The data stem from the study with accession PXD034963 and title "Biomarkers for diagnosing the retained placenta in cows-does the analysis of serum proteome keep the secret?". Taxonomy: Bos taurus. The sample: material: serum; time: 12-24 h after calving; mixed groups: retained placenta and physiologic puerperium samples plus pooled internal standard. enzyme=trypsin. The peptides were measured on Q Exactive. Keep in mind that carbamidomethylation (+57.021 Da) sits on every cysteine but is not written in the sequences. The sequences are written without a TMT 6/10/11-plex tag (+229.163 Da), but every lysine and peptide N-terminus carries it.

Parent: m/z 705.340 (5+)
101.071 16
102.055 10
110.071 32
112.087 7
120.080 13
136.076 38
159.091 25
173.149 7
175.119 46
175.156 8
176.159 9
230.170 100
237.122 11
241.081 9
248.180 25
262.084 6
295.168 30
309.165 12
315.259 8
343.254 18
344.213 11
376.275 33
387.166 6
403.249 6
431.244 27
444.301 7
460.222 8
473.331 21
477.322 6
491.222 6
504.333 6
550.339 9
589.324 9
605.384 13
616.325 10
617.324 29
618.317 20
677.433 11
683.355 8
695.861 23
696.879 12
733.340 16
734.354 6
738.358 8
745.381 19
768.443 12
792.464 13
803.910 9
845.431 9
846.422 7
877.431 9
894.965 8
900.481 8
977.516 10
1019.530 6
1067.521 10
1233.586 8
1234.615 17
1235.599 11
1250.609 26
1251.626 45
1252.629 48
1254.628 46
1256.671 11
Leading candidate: NSWQEGDTYTCVVM(ox)HEALHNHYTQK
Est. probability: 98%
Lower-ranked matches: none found
Mods: oxidation on M14; Monoisotopic mass: 3521.6498 Da; Intensity explained: 42%; Bond coverage: 12 of 24; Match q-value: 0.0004; Neutral mass: 3521.664 Da
What each peak is:
230.170,intact tag
136.076,Y immonium
376.275,y1
110.071,H immonium
617.324,b3
431.244,b2
159.091,W immonium
618.317,y13^3
745.381,b4
101.071,Q immonium
605.384,y3
768.443,y4
344.213,b1
102.055,E immonium
877.431,y12^2
845.431,y12-64^2
803.910,y11^2
589.324,a3
738.358,y16^3
460.222,TCVV internal
504.333,y2
403.249,a2